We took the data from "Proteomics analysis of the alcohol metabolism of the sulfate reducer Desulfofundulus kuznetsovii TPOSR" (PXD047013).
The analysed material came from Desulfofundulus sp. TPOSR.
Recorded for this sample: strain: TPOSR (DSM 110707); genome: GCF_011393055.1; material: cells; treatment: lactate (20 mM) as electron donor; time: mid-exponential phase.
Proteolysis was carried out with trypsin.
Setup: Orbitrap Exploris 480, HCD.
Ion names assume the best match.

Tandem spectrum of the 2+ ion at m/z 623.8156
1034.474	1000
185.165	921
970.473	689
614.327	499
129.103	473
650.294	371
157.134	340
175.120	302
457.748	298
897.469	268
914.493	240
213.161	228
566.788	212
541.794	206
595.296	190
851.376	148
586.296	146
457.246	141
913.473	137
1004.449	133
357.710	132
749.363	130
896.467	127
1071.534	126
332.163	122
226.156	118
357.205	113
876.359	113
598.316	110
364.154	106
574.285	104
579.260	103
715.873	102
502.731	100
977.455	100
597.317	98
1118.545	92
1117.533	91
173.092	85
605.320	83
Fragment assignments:
- 1034.474: y11
- 185.165: a2
- 970.473: y11-CH4SO
- 650.294: y6
- 175.120: y1
- 213.161: b2
- 586.296: y6-CH4SO
- 749.363: y7
- 574.285: y12²⁺
- 579.260: y5
- 977.455: y10
Shortlist:
1. VLGGGNVAM(+15.99)DAAR (confidence 0.50)
2. VIGGGNVAM(+15.99)DAAR (confidence 0.50)